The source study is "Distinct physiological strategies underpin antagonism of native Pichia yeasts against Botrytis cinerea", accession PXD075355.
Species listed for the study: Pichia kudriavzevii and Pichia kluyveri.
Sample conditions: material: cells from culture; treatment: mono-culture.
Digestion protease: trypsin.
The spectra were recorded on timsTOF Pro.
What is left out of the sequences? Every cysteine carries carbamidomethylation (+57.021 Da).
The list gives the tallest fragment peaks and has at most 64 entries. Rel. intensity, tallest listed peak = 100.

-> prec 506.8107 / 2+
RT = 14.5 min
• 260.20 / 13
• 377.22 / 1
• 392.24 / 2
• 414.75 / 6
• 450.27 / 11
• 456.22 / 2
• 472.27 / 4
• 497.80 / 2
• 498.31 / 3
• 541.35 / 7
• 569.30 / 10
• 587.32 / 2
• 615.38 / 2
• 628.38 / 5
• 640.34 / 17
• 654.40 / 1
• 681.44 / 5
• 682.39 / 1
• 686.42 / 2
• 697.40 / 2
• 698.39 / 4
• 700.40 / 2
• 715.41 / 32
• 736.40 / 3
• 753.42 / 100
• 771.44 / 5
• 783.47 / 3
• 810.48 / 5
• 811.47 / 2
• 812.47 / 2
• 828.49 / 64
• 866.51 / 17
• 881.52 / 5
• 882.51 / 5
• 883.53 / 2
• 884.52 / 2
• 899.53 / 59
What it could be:
* IALSRPDIK | very high, 99%
Modifications: none | Theoretical neutral mass: 1011.6077 Da | Precursor error: -0.8 ppm | Share of listed intensity explained: 85% | Protein's organism: Pichia kluyveri | Observed mass: 1011.607 Da
Assignments: b7 = 753.42; y7 = 828.49; y8 = 899.53; y6 = 715.41; b8 = 866.51; y2 = 260.20; y8 2+ = 450.27; b5 = 541.35; y7 2+ = 414.75; y8-H2O = 881.52; y5 = 628.38; y7-H2O = 810.48; y8-NH3 = 882.51; y4 = 472.27; y6-NH3 = 698.39; b7-NH3 = 736.40; precursor-H2O 2+ = 497.80; y7-NH3 = 811.47; int(SRPD) = 456.22; y6-H2O = 697.40; b7 2+ = 377.22